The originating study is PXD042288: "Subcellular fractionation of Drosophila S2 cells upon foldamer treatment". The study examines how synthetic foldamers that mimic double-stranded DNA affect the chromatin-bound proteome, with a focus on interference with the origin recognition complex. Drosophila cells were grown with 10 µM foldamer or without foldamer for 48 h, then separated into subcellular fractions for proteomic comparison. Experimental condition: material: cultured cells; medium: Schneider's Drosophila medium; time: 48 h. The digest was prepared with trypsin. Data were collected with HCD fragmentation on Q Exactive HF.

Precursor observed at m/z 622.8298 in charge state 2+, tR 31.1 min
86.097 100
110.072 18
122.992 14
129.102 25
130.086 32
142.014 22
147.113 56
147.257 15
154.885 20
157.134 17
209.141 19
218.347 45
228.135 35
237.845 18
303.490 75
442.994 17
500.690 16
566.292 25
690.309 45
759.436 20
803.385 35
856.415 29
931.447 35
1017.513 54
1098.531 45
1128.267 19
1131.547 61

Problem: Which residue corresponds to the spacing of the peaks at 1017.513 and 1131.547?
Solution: Observed difference: 114.034. Matching residue: asparagine (N). Residue mass: 114.043.

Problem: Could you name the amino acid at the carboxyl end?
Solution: Lysine (K)

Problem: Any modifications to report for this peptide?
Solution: Nope.

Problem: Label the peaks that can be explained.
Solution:
ion	m/z
y1	147.113
y6	759.436
y8	1017.513
y9	1131.547
y9++	566.292
b2	228.135
b7	856.415
b9	1098.531
y1-H2O	129.102
y1-NH3	130.086
imm(L/I)	86.097

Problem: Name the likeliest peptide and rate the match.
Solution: LNEEVRDLEK (secure, 99%)

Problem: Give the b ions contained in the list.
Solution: b2, b7 and b9.

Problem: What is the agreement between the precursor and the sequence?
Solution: By calculation the m/z is 622.8277, which means an error of +3.4 ppm.

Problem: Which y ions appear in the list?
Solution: y1, y6, y8 and y9.

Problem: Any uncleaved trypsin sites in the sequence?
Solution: 1, on the C-terminal side of R6.